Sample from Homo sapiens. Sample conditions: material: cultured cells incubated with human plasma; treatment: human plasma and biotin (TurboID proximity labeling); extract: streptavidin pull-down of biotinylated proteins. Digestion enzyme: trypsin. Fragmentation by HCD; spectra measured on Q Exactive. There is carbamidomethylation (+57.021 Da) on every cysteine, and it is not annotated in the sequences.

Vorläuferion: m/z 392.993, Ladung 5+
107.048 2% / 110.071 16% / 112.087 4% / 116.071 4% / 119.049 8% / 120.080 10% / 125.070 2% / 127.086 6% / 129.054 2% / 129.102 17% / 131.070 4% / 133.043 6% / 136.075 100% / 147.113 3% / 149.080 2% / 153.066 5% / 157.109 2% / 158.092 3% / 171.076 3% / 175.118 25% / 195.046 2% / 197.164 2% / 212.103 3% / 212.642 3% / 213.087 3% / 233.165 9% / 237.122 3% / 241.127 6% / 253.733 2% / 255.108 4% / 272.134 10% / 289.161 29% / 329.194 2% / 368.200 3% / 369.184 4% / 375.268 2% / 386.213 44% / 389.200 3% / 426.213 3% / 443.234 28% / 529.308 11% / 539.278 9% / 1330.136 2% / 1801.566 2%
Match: KICHPHAHCTYLGPNR
Certainty: 0.90
Lower-ranked matches: none
Mods: only the fixed ones; Elemental formula: C84H129N29O22S2; Theoretical neutral mass: 1959.9308 Da; Intensity explained: 70%; Backbone bonds with an ion: 5 of 15; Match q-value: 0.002; Protein's organism: Homo sapiens; Precursor neutral mass: 1959.929 Da; Order taken from the database: K1-H4, P5-L12
Fragment annotation: 110.07 is Imm-H; 112.09 is Imm-R-NH3; 133.04 is Imm-C(cam); 136.08 is Imm-Y; 157.11 is y1-H2O; 158.09 is y1-NH3; 175.12 is y1; 212.10 is PN internal; 272.13 is y2-NH3; 289.16 is y2; 368.20 is y3-H2O; 369.18 is y3-NH3; 386.21 is y3; 426.21 is y4-NH3; 443.23 is y4; 539.28 is b4